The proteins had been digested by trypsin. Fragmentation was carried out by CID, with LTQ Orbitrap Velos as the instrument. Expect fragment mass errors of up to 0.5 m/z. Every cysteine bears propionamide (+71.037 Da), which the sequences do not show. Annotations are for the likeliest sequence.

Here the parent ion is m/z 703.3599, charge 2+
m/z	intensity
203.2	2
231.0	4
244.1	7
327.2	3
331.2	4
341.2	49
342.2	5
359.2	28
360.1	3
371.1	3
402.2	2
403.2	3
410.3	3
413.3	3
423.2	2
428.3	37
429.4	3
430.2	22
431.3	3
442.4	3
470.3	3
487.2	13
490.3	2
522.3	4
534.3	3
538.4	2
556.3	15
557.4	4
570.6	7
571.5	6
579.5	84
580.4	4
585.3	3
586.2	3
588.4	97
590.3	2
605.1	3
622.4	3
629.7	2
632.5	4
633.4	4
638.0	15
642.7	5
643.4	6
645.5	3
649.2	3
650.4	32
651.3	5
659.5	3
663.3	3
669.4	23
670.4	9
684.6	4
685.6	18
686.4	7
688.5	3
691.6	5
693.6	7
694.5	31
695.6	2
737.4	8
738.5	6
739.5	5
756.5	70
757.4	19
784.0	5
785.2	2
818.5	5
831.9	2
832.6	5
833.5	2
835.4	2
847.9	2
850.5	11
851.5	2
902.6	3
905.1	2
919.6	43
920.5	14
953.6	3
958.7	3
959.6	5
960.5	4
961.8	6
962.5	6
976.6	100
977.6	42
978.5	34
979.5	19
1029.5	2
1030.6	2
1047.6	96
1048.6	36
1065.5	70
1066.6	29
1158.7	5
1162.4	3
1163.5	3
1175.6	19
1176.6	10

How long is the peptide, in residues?
Length: 13 residues.

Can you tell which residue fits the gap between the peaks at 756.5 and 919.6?
The interval measures 163.1 and matches tyrosine (Y), residue mass 163.1.

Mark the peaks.
a2 (203.2), a3 (331.2), y3 (341.2), b3 (359.2), b3 isotope (360.1), a4 (402.2), y4-H2O (410.3), b4-NH3 (413.3), y4 (428.3), y4 isotope (429.4), b4 (430.2), b4 isotope (431.3), b5-NH3 (470.3), b5 (487.2), y5-H2O (538.4), y5 (556.3), y5 isotope (557.4), y11++ (588.4), a6 (622.4), b6-NH3 (633.4), y12++ (638.0), b6 (650.4), y6 (669.4), y6 isotope (670.4), p-H2O++ (694.5), b7 (737.4), y7 (756.5), y7 isotope (757.4), b8 (850.5), b8 isotope (851.5), y8 (919.6), y8 isotope (920.5), y9 (976.6), y9 isotope (977.6), y10-H2O (1029.5), y10 (1047.6), y10 isotope (1048.6), b10 (1065.5), b10 isotope (1066.6), y11 (1175.6), y11 isotope (1176.6)

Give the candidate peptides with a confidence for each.
  MVQAGYSLQSPPK (almost certain, 99%)

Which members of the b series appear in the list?
b3, b4, b5, b6, b7, b8 and b10.